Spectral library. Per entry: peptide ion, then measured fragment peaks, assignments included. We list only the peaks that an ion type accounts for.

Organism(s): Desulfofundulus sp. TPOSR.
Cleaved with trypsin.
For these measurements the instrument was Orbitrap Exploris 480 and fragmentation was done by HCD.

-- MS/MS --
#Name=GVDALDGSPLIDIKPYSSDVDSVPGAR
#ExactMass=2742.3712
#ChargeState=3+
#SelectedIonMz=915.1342
                mass    RelativeIntensity                  ion
--------------------------------------------------------------
             129.103                  748                   a2
             157.098                  192                   b2
             199.181                  221            int LI-28
             227.176                  130               int LI
             272.126                  478                   b3
             315.168                  119                   a4
             343.162                  417                   b4
             357.179                  155             int ALDG
             400.230                  247                   y4
             428.252                  157                   a5
             439.256                  272             int PLID
             456.250                  111                   b5
             552.345                  138            int PLIDI
             586.331                  275                   y6
             739.367                  179              y14(2+)
             795.920                  124              y15(2+)
             796.417                  139            y15(2+)+i
             800.435                  125                   y8
             853.424                  165              y16(2+)
             909.472                  137     precursor-17(3+)
            1002.495                  137                  y10
            1015.041                  601              y19(2+)
            1058.553                  114              y20(2+)
            1087.077                  369              y21(2+)
            1089.532                  123                  y11
            1136.089                  102           y22-17(2+)
            1144.588                  582              y22(2+)
            1201.124                  259              y23(2+)
            1349.640                 1000                  y13
            1477.735                  216                  y14
Est. probability: 0.99

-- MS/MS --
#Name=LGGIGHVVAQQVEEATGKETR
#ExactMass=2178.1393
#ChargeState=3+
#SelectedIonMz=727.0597
                mass    RelativeIntensity                  ion
--------------------------------------------------------------
             101.071                  286               imm. Q
             228.135                  137                   b3
             276.168                  303                   y2
             346.191                  109               y6(2+)
             381.711                  112               y7(2+)
             405.209                   93                   y3
             446.233                  137               y8(2+)
             466.771                  215              b10(2+)
             510.753                  188               y9(2+)
             522.290                  102           b11-17(2+)
             530.801                  486              b11(2+)
             535.302                  213                   b6
             560.287                  131              y10(2+)
             580.338                  123              b12(2+)
             590.328                  389                   y5
             634.370                  319                   b7
             689.362                  141              y20(3+)
             691.377                  532                   y6
             721.384                  280     precursor-17(3+)
             723.865                  144              y13(2+)
             733.438                  308                   b8
             762.414                  483                   y7
             773.400                  236              y14(2+)
             804.474                  268                   b9
             822.934                  170              y15(2+)
             891.459                  691                   y8
             919.976                  215              y17(2+)
             932.534                  383                  b10
             952.499                   92              b19(2+)
            1002.490                  139                y9-18
            1020.500                 1000                   y9
            1060.596                  357                  b11
            1119.568                  368                  y10
            1159.661                  109                  b12
            1247.630                  108                  y11
Est. probability: 0.99